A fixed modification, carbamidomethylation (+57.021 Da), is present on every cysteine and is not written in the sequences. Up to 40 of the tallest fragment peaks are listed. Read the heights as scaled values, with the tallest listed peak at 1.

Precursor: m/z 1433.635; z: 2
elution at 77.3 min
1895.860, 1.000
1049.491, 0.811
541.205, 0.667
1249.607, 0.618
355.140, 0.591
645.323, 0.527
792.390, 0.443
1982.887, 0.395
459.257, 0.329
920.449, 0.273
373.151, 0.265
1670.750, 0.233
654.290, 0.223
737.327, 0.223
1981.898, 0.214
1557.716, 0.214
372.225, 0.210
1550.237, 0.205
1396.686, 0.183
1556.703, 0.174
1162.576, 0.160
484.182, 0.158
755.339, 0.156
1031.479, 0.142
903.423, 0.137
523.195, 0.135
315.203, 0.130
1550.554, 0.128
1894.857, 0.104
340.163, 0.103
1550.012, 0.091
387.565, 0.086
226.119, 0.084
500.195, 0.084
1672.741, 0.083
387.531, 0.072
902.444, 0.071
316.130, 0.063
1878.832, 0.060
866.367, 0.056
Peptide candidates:
1) (pyro)-QGWEGLTESPQNCFSIEQFGESGPAK - high, 99%
Modified residues: cyclisation to pyroglutamate on the N-terminus
Calculated monoisotopic mass: 2865.2552 Da
Bond coverage: 19 of 25
Precursor neutral mass: 2865.255 Da
Annotated peaks: y3 = 315.203, y4 = 372.225, y5 = 459.257, y7 = 645.323, y8 = 792.390, y9 = 920.449, y10 = 1049.491, y11 = 1162.576, y12 = 1249.607, y13 = 1396.686, y14 = 1556.703, y15 = 1670.750, y17 = 1895.860, y18 = 1982.887, b3 = 355.140, b4 = 484.182, b5 = 541.205, b6 = 654.290, b7 = 755.339, y9-H2O = 902.444, y9-NH3 = 903.423, y10-H2O = 1031.479, y17-NH3 = 1878.832, b5-H2O = 523.195, b7-H2O = 737.327, b8-H2O = 866.367, internal PQ = 226.119, internal WE = 316.130, internal PQN = 340.163, internal GWE = 373.151, internal PQNC = 500.195, y14 iso1 = 1557.716

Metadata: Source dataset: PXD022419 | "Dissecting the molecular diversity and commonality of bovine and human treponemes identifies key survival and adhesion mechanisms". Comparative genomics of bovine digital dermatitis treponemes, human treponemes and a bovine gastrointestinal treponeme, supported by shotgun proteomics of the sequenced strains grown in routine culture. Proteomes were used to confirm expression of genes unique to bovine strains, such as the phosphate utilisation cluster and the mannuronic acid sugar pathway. Conditions of this sample: organism: Treponema phagedenis; material: cell pellet. Proteolysis was carried out with trypsin. The instrument was Q Exactive.